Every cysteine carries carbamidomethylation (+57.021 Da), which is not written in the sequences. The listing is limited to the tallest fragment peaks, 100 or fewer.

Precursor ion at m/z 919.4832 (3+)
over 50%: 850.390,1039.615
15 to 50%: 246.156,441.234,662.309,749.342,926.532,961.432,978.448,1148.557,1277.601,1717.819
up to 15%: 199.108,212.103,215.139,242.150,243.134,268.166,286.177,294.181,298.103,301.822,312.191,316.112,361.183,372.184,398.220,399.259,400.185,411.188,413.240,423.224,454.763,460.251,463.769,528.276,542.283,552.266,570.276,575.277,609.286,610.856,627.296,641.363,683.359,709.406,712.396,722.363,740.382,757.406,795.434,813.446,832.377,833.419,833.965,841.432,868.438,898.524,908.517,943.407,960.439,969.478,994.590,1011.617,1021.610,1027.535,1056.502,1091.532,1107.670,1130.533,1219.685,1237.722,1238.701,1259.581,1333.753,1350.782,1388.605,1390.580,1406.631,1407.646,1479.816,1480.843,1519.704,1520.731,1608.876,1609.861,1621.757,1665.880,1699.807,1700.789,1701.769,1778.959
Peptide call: KAGDGVLATLLPTLEEGLQTSSDVDAR
Conf.: secure, 99%
Elemental formula: C117H198N32O44 | Precursor mass error: +1.4 ppm | Explained intensity: 90% | Bonds covered: 20 of 26 | Protein's organism: Sordaria macrospora | Order taken from the database: K1-D4, G5-V6, P12-T13, A26-R27
Assigned peaks: b11 = 1039.615, y8 = 850.390, y11 = 1148.557, y9 = 978.448, y7 = 749.342, y2 = 246.156, b10 = 926.532, y16 = 1717.819, y12 = 1277.601, y6 = 662.309, y9-NH3 = 961.432, internal PTLE = 441.234, y10 = 1091.532, y3 = 361.183, b8 = 712.396, y4 = 460.251, b9 = 813.446, y9-H2O = 960.439, internal PTLEE = 570.276, b7 = 641.363, b11-H2O = 1021.610, y13 13C = 1407.646, y13 = 1406.631, internal PTLEEG = 627.296, b9-H2O = 795.434, b14 = 1350.782, b10-H2O = 908.517, internal LPT-H2O = 294.181, y5 = 575.277, b13-H2O = 1219.685, y12-H2O = 1259.581, b6 = 528.276, y11-H2O = 1130.533, b13 = 1237.722, internal LPT = 312.191, internal PT = 199.108, b4 = 372.184, y16-NH3 = 1700.789, internal LE = 243.134, internal LAT-H2O = 268.166, b17 = 1665.880, a11 = 1011.617, b13-NH3++ = 610.856, y8-H2O = 832.377, b10-H2O++ = 454.763, internal LQ = 242.150, internal EEG = 316.112, y16-H2O = 1699.807, internal TL = 215.139, y14 = 1519.704, internal LATL = 399.259, b9-H2O++ = 398.220, internal LAT = 286.177, b10++ = 463.769, b16 = 1608.876, b14-NH3 = 1333.753, internal EEG-H2O = 298.103

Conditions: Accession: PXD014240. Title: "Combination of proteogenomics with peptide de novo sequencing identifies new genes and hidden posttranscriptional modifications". Sample organism: Sordaria macrospora. Conditions of this sample: strain: R19027 (wild type); genotype: wild type; genome: PRJNA391581; material: mycelium; time: 7 days; medium: BMM liquid medium; method: trypsin digestion, pH 8. The proteins underwent trypsin digestion.